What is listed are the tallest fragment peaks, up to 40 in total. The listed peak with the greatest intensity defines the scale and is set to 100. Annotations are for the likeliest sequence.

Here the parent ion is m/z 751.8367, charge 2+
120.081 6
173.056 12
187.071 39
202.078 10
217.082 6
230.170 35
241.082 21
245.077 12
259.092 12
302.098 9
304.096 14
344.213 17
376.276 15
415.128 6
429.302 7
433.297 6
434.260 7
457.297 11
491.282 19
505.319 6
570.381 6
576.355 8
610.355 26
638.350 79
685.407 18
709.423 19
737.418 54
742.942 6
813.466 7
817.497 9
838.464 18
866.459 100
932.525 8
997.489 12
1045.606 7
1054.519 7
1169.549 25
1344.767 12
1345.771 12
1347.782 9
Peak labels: immonium F at 120.081; int. GD at 173.056; y2-H2O+ at 187.071; int. DE-CO at 217.082; intact tag at 230.170; int. EE-H2O at 241.082; int. DE at 245.077; int. EE at 259.092; int. GDE at 302.098; int. MGD at 304.096; b2+ at 434.260; b3+ at 491.282; a4+ at 610.355; b4+ at 638.350; a5+ at 709.423; b5+ at 737.418; a6+ at 838.464; b6+ at 866.459; b8+ at 1054.519; b9+ at 1169.549
Suggested sequence: [TMT6plex]-GFGFVEMGDEEG
Estimated confidence: 99%
Also possible: none close
Modified residues: a TMT 6/10/11-plex tag on the N-terminus | Precursor error: -0.6 ppm | Share of listed intensity explained: 73% | Cleavages seen: 7 of 11 | Source protein: RNA-binding protein (EU348_21585, A0A411DTJ1) | Cleavage: one end was not made by the enzyme | Residues the ladder does not order: G1-F2, M7-G8, E10-G12

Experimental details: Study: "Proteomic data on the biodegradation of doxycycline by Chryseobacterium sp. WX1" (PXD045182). Species of origin: Chryseobacterium sp. P567. Experimental condition: strain: WX1; material: cells; time: 24 h; medium: doxycycline degradation medium. Enzyme used for proteolysis: trypsin. For these measurements the instrument was Orbitrap Exploris 480 and fragmentation was done by HCD.